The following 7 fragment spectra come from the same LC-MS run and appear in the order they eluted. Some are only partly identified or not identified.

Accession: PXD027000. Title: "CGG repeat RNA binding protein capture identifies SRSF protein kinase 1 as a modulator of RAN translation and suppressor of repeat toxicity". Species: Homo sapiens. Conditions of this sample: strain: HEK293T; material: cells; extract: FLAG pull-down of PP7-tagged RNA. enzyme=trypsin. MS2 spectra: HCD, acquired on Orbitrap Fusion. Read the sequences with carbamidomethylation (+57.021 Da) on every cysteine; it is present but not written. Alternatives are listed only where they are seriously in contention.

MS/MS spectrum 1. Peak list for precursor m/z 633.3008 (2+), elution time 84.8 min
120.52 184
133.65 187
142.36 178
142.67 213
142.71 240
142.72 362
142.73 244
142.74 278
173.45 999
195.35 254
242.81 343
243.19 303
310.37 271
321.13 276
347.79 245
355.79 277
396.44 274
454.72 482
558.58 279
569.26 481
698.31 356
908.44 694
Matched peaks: 569.26 = y5+, 698.31 = y6+ +E, 908.44 = y8+ +PL, 454.72 = y8++
Candidate: IDEPLEGSEDR[Label:13C(6)]
Probability: 80%

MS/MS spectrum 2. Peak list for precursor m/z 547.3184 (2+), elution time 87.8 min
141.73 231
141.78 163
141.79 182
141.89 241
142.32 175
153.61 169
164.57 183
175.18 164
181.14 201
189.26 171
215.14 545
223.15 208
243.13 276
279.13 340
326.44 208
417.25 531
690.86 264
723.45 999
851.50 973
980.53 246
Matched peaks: 181.14 = y1+ +R[Label:13C(6)], 723.45 = y7+, 851.50 = y8+ +Q, 980.53 = y9+ +E, 243.13 = b2+ +LE, 417.25 = y8-H2O++, 215.14 = a2+
Candidate: LEQGTSALIR[Label:13C(6)]
Probability: 85%
Mods: a heavy SILAC label on R10
Theoretical neutral mass: 1092.6235 Da
Backbone bonds with an ion: 4 of 9
Stretches of unproven order: G4-I9

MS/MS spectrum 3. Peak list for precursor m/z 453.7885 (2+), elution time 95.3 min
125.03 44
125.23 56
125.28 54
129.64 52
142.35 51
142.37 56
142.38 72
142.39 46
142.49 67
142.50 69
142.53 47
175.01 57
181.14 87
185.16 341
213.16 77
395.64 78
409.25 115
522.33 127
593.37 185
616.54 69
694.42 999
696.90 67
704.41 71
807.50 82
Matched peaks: 181.14 = y1+ +R[Label:13C(6)], 409.25 = y3+ +VE, 522.33 = y4+ +L, 593.37 = y5+ +A, 694.42 = y6+ +T, 807.50 = y7+ +I, 213.16 = b2+ +VI, 185.16 = a2+
Candidate: VITALVER[Label:13C(6)]
Probability: 99%
Mods: a heavy SILAC label on R8
Theoretical neutral mass: 905.5641 Da
Backbone bonds with an ion: 6 of 7
Stretches of unproven order: V6-E7

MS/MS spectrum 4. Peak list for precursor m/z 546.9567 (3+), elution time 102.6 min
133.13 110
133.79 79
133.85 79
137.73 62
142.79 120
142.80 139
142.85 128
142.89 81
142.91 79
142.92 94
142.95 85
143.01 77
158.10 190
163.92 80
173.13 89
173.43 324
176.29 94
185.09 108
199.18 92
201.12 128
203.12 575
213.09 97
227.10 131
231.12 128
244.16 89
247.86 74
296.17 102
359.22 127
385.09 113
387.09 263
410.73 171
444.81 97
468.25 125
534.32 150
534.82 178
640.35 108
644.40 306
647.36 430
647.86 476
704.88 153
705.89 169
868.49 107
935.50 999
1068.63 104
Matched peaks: 296.17 = y2+ +DR[Label:13C(6)], 935.50 = y8+, 468.25 = y8++, 534.32 = y9++ +K[Label:2H(4)], 647.36 = y11++ +PE, 704.88 = y12++ +D, 231.12 = b2+ +MV, 203.12 = a2+, 359.22 = PEK[Label:2H(4)] internal, 640.35 = PQLGMI internal, 534.82 = y9++ isotope, 647.86 = y11++ isotope
Candidate: MVDPEK[Label:2H(4)]PQLGMIDR[Label:13C(6)]
Probability: 65%

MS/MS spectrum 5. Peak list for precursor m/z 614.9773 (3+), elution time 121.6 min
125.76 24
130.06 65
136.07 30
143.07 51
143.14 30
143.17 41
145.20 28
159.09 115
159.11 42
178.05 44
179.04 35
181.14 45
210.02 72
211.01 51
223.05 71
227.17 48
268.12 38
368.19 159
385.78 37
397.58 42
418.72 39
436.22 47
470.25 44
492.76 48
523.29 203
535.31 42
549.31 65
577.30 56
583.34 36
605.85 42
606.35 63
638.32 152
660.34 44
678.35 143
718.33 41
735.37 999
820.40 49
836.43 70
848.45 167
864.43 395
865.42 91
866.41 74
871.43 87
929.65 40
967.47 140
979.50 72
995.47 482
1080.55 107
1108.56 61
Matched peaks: 181.14 = y1+ +R[Label:13C(6)], 523.29 = y4+ +VNE, 638.32 = y5+ +D, 735.37 = y6+ +P, 368.19 = y6++, 848.45 = y7+ +L, 979.50 = y8+ +M, 865.42 = y14++, 577.30 = b5+, 678.35 = b6+ +T, 864.43 = b7+ +W, 995.47 = b8+ +M, 1108.56 = b9+ +L, 660.34 = b6-H2O+, 549.31 = a5+, 159.09 = immonium W
Candidate: LR[Label:13C(6)]GEDTWMLPDVNER[Label:13C(6)]
Probability: 99%
Mods: a heavy SILAC label on R2 and a heavy SILAC label on R15
Theoretical neutral mass: 1841.9133 Da
Backbone bonds with an ion: 9 of 14
Stretches of unproven order: R2-D5, V12-E14

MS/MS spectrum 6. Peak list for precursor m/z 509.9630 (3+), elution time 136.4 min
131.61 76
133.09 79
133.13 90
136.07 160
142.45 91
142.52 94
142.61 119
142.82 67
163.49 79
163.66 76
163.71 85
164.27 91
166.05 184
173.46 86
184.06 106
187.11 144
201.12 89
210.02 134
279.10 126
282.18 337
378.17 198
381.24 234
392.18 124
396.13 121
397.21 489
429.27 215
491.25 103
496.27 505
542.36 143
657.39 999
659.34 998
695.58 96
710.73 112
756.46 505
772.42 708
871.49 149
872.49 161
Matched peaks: 282.18 = y2+ +MK[Label:2H(4)], 381.24 = y3+ +V, 496.27 = y4+ +D, 659.34 = y5+ +Y, 772.42 = y6+ +L, 871.49 = y7+ +V, 429.27 = b4+, 542.36 = b5+ +L, 657.39 = b6+ +D, 756.46 = b7+ +V, 133.13 = y1-H2O+, 279.10 = YD internal, 378.17 = YDV internal, 392.18 = LYD internal, 397.21 = PALD internal, 491.25 = DVLY internal, 136.07 = immonium Y, 872.49 = y7+ isotope
Candidate: K[Label:2H(4)]QPALDVLYDVMK[Label:2H(4)]
Probability: 90%
Mods: a SILAC label on K1 and a SILAC label on K13
Theoretical neutral mass: 1526.8618 Da
Backbone bonds with an ion: 8 of 12
Stretches of unproven order: K1-A4, M12-K13

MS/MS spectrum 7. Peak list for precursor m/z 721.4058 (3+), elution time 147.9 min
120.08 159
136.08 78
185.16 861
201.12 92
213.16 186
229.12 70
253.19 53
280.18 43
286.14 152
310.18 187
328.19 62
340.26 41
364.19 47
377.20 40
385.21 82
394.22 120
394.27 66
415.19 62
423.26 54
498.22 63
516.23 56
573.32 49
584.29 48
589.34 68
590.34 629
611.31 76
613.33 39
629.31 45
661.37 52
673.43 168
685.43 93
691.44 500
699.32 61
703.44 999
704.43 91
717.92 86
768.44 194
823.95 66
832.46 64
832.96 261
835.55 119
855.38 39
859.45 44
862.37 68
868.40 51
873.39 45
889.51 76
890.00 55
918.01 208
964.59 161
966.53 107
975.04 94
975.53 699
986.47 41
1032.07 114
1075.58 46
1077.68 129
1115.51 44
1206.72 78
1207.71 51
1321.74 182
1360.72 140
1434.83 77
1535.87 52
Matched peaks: 280.18 = y2+ +EK[Label:2H(4)], 394.22 = y3+ +N, 590.34 = y5+ +PV, 835.55 = y7+ +K[Label:2H(4)]L, 964.59 = y8+ +E, 1077.68 = y9+ +L, 1206.72 = y10+ +E, 1321.74 = y11+ +D, 661.37 = y11++, 1434.83 = y12+ +L, 717.92 = y12++, 1535.87 = y13+ +T, 768.44 = y13++, 832.96 = y14++ +E, 889.51 = y15++ +L, 918.01 = y16++ +G, 975.53 = y17++ +D, 1032.07 = y18++ +I, 213.16 = b2+ +VI, 328.19 = b3+ +D, 385.21 = b4+ +G, 377.20 = y3-NH3+, 573.32 = y5-NH3+, 966.53 = y17-H2O++, 310.18 = b3-H2O+, 185.16 = a2+, 201.12 = ID-CO internal, 229.12 = ID internal, 286.14 = IDG internal, 415.19 = DGLE internal
Candidate: VIDGLETLDELEK[Label:2H(4)]LPVNEK[Label:2H(4)]
Probability: 99%
Mods: a SILAC label on K13 and a SILAC label on K19
Theoretical neutral mass: 2161.1969 Da
Backbone bonds with an ion: 15 of 18
Stretches of unproven order: K13-L14, P15-V16, E18-K19